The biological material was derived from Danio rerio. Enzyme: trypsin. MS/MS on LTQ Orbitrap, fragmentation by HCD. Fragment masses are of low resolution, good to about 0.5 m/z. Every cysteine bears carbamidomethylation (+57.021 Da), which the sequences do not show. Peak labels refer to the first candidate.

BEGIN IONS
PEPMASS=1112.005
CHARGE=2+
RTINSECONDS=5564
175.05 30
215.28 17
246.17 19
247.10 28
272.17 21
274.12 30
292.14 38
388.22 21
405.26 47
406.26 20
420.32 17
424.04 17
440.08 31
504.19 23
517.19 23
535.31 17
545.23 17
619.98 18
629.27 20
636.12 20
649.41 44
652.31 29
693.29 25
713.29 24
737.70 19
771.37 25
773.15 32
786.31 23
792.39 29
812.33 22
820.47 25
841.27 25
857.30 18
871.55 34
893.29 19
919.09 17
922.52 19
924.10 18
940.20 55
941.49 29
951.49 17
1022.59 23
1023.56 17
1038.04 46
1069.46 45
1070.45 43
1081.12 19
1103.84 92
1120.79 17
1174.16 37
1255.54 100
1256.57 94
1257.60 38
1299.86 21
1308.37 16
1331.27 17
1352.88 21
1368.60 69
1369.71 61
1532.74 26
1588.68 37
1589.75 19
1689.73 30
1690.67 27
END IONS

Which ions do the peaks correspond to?
175.05 (y1); 420.32 (y4); 535.31 (y5); 649.41 (y6); 812.33 (y7); 1069.46 (y9); 1255.54 (y10); 1368.60 (y11); 1588.68 (y13); 1689.73 (y14); 292.14 (b2); 405.26 (b3); 274.12 (b2-H2O); 388.22 (b3-NH3); 951.49 (b8-NH3); 517.19 (b4-NH3 or y5-H2O); 1103.84 (precursor-NH3++); 1256.57 (y10 iso1); 1369.71 (y11 iso1); 1589.75 (y13 iso1); 1690.67 (y14 iso1)

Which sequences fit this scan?
- QYLETGYIWEQYNDSTGR (99%)

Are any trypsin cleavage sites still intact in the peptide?
The peptide contains none.

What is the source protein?
Mannosyl-oligosaccharide glucosidase isoform X1 (mogs, A0AC58JCS0), residues 802 to 819.